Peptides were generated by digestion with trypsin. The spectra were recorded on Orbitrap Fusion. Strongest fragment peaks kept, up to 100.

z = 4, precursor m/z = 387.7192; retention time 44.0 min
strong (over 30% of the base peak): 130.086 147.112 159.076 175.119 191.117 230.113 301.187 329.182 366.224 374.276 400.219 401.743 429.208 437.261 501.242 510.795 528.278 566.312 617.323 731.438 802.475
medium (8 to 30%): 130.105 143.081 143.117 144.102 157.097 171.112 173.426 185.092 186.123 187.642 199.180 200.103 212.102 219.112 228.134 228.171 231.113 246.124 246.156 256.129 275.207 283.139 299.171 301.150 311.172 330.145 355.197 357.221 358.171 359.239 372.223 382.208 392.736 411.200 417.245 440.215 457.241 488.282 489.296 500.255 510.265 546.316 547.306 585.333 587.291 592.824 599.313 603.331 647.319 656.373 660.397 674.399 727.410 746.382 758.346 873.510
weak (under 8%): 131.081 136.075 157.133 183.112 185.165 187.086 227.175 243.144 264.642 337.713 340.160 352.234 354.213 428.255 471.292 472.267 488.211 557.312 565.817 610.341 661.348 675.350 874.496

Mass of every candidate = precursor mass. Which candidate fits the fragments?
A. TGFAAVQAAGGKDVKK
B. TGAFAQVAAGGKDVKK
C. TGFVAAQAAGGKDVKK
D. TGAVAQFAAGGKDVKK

Answer D: TGAVAQFAAGGKDVKK. b and y ions with a match: 15 for A, 16 for B, 15 for C and 20 for D.

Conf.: 99%
Peak identities: 130.086 -> y1-17, 131.081 -> a2, 143.081 -> int AA, 143.117 -> int AV-28, 147.112 -> y1, 159.076 -> b2, 171.112 -> int AV, 186.123 -> int GK, 187.642 -> y3^2, 191.117 -> int FA-28, 200.103 -> int AQ, 212.102 -> b3-18, 219.112 -> int FA, 228.134 -> int GAV, 228.171 -> int VK, 230.113 -> b3, 243.144 -> int GGK, 275.207 -> y2, 299.171 -> int VAQ, 301.150 -> int GKD, 301.187 -> a4, 311.172 -> b4-18, 329.182 -> b4, 337.713 -> y6^2, 357.221 -> y7-18^2, 358.171 -> int GGKD, 366.224 -> y7^2, 372.223 -> a5, 374.276 -> y3, 382.208 -> b5-18, 392.736 -> y8-18^2, 400.219 -> b5, 401.743 -> y8^2, 428.255 -> y9-18^2, 437.261 -> y9^2, 471.292 -> y4-18, 510.265 -> b6-18, 510.795 -> y10^2, 528.278 -> b6, 565.817 -> y11-18^2, 566.312 -> y11-17^2, 610.341 -> y12^2, 675.350 -> b7, 731.438 -> y7, 746.382 -> b8, 802.475 -> y8, 873.510 -> y9